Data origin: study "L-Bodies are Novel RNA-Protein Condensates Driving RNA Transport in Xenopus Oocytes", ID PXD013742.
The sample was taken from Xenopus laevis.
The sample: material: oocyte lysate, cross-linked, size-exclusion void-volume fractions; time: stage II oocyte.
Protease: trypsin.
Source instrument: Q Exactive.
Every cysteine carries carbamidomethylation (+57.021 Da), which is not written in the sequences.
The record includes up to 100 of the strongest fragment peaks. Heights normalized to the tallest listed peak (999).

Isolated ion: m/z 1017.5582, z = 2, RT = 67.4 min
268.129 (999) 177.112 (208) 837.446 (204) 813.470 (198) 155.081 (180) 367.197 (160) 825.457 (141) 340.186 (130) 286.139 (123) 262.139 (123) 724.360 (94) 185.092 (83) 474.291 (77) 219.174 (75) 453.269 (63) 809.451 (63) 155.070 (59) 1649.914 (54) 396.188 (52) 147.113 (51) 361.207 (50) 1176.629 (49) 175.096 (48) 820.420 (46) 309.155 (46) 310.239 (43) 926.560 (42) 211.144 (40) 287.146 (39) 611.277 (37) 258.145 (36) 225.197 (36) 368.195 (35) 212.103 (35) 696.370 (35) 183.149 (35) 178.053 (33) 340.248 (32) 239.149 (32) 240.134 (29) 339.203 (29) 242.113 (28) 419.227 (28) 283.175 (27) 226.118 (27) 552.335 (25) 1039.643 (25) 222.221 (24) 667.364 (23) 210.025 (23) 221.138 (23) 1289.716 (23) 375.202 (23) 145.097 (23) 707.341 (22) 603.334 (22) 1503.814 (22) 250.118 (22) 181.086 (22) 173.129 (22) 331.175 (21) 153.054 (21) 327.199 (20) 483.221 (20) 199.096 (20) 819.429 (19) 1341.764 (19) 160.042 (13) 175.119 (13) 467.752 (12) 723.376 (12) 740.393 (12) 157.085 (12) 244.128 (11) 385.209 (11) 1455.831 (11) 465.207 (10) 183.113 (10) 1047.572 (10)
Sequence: [Acetyl]-AATVPPNSSQLLPLELVDK
Confidence: almost certain
Modifications: acetylation on the N-terminus; Elemental formula: C91H152N22O30; Precursor error: -1.3 ppm; Intensity explained: 58%; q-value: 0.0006; From protein: U6 snRNA-associated Sm-like protein LSm5 (lsm5.L, Q66L31); Location: 2-20; Species: Xenopus laevis; Precursor neutral mass: 2033.102 Da; Order not fixed by the main ion series: A1-A2, P5-N7, S8-Q10, P13-L14
Peak identities: {"147.113": "y1", "183.149": "int. LP-CO", "185.092": "b2", "211.144": "int. LP", "212.103": "int. PN", "244.128": "y2-H2O", "258.145": "a3", "262.139": "y2", "268.129": "b3-H2O", "286.139": "b3", "309.155": "int. PPN", "340.186": "int. PLE", "361.207": "y3", "367.197": "b4-H2O", "385.209": "b4", "396.188": "int. PPNS", "453.269": "int. LPLE", "474.291": "y4", "483.221": "int. PPNSS", "552.335": "int. PLELV", "603.334": "y5", "611.277": "int. PPNSSQ", "667.364": "int. PLELVD", "813.470": "y7", "825.457": "y15++", "926.560": "y8", "1039.643": "y9", "1341.764": "y12", "1649.914": "y15"}